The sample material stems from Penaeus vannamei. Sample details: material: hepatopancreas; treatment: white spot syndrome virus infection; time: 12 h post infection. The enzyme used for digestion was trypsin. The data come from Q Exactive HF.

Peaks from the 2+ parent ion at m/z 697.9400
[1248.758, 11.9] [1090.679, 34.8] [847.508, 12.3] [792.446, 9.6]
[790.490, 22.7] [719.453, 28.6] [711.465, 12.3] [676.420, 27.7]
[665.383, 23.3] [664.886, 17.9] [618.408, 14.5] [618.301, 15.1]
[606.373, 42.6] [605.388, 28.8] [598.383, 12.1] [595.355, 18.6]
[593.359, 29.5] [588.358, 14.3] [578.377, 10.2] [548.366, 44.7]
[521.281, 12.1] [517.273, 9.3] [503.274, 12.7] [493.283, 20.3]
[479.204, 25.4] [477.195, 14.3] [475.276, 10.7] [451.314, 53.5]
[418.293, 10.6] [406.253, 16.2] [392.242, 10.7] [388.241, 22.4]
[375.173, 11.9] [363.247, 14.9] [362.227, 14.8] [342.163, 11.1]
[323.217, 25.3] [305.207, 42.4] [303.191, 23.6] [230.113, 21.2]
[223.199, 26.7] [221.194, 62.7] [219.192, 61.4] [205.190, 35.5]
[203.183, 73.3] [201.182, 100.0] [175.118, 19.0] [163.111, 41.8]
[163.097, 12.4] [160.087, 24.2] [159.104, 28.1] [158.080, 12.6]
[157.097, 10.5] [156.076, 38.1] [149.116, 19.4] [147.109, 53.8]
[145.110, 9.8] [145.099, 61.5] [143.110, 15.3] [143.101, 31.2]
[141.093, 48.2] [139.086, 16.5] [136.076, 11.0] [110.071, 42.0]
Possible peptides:
* [iTRAQ8plex]-TSLIAGPK[iTRAQ8plex], moderate
* [iTRAQ8plex]-TSLLAGPK[iTRAQ8plex], very low
These differ only by I and L, which have the same mass.
Precursor neutral mass: 1393.865 Da
Peak labels for the first candidate: 305.207 cleaved tag, 406.253 b1, 451.314 y1, 475.276 b2-H2O, 493.283 b2, 548.366 y2, 578.377 a3, 588.358 b3-H2O, 605.388 y3, 606.373 b3, 676.420 y4, 719.453 b4, 790.490 b5, 847.508 b6